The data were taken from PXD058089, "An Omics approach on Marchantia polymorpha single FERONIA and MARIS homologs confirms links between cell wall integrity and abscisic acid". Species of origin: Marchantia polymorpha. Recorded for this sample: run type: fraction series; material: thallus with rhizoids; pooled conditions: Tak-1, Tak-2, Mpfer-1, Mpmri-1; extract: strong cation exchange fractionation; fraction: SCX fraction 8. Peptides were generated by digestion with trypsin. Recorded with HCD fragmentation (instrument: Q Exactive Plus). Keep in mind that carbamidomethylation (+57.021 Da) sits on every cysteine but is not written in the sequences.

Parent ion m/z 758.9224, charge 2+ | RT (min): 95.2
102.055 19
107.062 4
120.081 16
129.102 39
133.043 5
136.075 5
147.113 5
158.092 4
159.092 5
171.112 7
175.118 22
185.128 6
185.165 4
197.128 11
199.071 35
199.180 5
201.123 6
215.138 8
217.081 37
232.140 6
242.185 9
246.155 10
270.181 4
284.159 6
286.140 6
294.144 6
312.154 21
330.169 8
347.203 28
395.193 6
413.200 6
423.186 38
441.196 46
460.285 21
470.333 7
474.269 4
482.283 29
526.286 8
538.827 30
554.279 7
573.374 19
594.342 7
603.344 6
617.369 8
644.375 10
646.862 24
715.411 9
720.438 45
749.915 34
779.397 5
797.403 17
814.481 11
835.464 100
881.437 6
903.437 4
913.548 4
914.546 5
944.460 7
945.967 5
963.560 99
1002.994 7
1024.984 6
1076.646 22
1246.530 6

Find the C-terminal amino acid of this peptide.
Arginine (R).

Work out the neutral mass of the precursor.
(m/z − 1.00728) × 2 = 1515.830 Da.

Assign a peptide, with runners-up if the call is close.
[Gln->pyro-Glu]-QISEIKDFLLTAR
Reliability: high, 99%
Lower-ranked matches: nothing close

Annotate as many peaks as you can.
{"102.055": "imm E", "120.081": "imm F", "158.092": "y1-NH3", "175.118": "y1", "197.128": "a2", "199.071": "int(SE-H2O)", "201.123": "int(IS)", "215.138": "int(LT)", "217.081": "int(SE)", "242.185": "int(IK)", "246.155": "y2", "284.159": "a3", "294.144": "b3-H2O", "312.154": "b3", "347.203": "y3", "413.200": "a4", "423.186": "b4-H2O", "441.196": "b4", "460.285": "y4", "482.283": "y8^2", "526.286": "a5", "538.827": "y9^2", "554.279": "b5", "573.374": "y5", "594.342": "y10-H2O^2", "603.344": "y10^2", "646.862": "y11^2", "720.438": "y6", "749.915": "prec-H2O^2", "779.397": "b7-H2O", "797.403": "b7", "835.464": "y7", "944.460": "b8", "963.560": "y8", "1076.646": "y9"}

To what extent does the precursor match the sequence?
Taking 758.9221 as the calculated m/z, the error equals +0.4 ppm.

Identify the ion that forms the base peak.
The peak at m/z 835.464 is the ion y7, which here means the last 7 residues (DFLLTAR), charge 1+.

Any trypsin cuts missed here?
Yes; the enzyme missed 1, after K6.